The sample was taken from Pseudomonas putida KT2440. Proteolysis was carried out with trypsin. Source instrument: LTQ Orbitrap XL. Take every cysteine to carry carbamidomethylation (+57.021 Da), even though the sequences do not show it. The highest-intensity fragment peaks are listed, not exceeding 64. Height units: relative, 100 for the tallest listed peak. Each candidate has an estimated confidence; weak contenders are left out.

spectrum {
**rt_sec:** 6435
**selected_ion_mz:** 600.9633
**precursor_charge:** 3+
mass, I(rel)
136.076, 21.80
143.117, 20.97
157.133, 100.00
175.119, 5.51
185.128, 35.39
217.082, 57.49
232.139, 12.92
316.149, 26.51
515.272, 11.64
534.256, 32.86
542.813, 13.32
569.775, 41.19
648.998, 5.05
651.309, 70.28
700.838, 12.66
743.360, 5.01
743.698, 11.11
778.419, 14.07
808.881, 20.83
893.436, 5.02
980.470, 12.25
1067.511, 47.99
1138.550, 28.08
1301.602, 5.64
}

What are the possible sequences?
ALSEVYASSDGGDKFVR
Match confidence: high, 99%
Other contenders: none in contention

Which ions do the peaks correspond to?
175.119: y(1), 778.419: y(7), 893.436: y(8), 980.470: y(9), 1067.511: y(10), 534.256: y(10)++, 1138.550: y(11), 569.775: y(11)++, 1301.602: y(12), 651.309: y(12)++, 700.838: y(13)++, 808.881: y(15)++, 185.128: b(2), 157.133: a(2), 217.082: internal SE, 316.149: internal SEV, 136.076: imm. Y